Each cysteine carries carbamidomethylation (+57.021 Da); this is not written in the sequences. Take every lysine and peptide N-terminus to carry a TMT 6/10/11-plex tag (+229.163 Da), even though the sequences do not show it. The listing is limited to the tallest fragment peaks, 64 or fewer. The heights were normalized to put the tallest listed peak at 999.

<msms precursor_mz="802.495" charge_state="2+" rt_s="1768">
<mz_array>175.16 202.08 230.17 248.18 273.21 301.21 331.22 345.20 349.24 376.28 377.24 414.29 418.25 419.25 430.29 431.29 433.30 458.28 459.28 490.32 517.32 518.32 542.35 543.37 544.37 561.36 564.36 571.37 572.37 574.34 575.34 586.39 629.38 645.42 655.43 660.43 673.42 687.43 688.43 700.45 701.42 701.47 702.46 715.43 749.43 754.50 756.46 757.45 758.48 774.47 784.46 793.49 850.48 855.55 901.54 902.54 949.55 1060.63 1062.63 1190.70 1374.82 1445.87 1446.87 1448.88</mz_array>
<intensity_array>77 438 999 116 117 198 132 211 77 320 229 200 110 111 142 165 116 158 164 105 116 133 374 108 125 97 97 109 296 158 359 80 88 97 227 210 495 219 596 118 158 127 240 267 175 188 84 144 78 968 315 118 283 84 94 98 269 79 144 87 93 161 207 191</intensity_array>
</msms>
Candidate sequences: {"ALQIVTGQSTK": 0.99}
Mods: only the fixed ones; Monoisotopic mass: 1602.9711 Da; Share of listed intensity explained: 30%; Cleavages seen: 8 of 10; Order taken from the database: G7-Q8, S9-T10
Assigned peaks: 376.28 is y1 +K; 564.36 is y3 +ST; 749.43 is y5 +GQ; 850.48 is y6 +T; 949.55 is y7 +V; 1062.63 is y8 +I; 1190.70 is y9 +Q; 301.21 is b1 +A; 414.29 is b2 +L; 542.35 is b3 +Q; 655.43 is b4 +I; 754.50 is b5 +V; 855.55 is b6 +T; 273.21 is a1; 793.49 is precursor-H2O²⁺; 230.17 is intact tag

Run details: The origin of the sample is Chryseobacterium sp. P567. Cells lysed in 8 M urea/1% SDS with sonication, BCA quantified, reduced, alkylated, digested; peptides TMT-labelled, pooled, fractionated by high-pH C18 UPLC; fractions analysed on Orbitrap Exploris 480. The peptides result from digestion with trypsin. The peptide ions were fragmented by HCD; the mass spectrometer was Orbitrap Exploris 480.